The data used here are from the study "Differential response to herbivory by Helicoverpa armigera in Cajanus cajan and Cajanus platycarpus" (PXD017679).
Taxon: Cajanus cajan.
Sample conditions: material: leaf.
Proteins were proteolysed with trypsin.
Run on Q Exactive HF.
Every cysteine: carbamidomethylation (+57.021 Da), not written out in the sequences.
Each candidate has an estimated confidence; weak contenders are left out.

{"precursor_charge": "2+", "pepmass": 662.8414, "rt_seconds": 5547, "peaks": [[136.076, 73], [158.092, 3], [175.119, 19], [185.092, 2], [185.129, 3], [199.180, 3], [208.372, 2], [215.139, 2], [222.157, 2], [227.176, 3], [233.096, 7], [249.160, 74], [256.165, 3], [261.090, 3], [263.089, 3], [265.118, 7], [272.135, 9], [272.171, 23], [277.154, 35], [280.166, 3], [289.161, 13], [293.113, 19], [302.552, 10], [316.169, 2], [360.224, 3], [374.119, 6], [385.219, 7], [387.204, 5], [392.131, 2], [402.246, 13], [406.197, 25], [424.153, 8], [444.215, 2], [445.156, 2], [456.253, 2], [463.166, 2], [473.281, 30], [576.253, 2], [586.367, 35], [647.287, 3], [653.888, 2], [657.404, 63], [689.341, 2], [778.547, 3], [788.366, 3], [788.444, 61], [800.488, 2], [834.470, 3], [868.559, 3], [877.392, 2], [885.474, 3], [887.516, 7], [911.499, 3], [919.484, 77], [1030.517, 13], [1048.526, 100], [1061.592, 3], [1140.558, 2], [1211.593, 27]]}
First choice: IYEMMALALGGR (99%)
Matched intensity: 88%
Bonds covered: 10 of 11
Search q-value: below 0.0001
Organism: Cajanus cajan
Assigned peaks: 175.119 y1, 289.161 y3, 402.246 y4, 473.281 y5, 586.367 y6, 657.404 y7, 788.444 y8, 919.484 y9, 1048.526 y10, 1211.593 y11, 277.154 b2, 406.197 b3, 158.092 y1-NH3, 272.135 y3-NH3, 385.219 y4-NH3, 456.253 y5-NH3, 1030.517 y10-H2O, 249.160 a2, 185.129 internal AL, 233.096 internal EM-CO, 256.165 internal ALA, 261.090 internal EM, 263.089 internal MM, 265.118 internal YE-CO, 293.113 internal YE, 316.169 internal MAL, 374.119 internal EMM-H2O, 387.204 internal MALA, 392.131 internal EMM, 424.153 internal YEM, 463.166 internal EMMA, 136.076 immonium Y